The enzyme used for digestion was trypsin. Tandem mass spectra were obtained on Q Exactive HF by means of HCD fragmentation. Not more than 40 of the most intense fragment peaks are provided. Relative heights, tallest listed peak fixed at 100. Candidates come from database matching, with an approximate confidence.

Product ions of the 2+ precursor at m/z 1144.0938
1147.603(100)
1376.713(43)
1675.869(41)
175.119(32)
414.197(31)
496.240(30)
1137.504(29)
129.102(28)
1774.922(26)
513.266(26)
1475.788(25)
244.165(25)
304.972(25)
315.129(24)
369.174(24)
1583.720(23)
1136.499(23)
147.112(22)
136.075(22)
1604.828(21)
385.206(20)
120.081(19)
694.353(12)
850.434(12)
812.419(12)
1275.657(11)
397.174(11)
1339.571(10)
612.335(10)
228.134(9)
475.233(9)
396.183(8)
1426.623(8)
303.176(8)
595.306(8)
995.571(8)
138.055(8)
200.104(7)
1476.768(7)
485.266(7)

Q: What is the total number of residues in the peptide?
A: The peptide has 22 residues.

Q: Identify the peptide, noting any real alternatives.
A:
  QADVVVAEVTQPSLGVGYELGR | 99%

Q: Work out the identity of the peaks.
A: 136.075 is Imm-Y, 175.119 is y1, 200.104 is b2, 315.129 is b3, 385.206 is int(ADVV), 396.183 is b4-H2O, 397.174 is b4-NH3, 414.197 is b4, 496.240 is b5-NH3, 513.266 is b5, 595.306 is b6-NH3, 612.335 is b6, 694.353 is y6, 812.419 is b8, 850.434 is y8, 1147.603 is y11, 1275.657 is y12, 1376.713 is y13, 1475.788 is y14, 1476.768 is b15-H2O, 1604.828 is y15, 1675.869 is y16, 1774.922 is y17

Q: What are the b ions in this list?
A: b2, b3, b4, b5, b6 and b8.

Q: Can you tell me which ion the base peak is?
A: At m/z 1147.603: y11, corresponding to the last 11 residues (PSLGVGYELGR), charge 1+.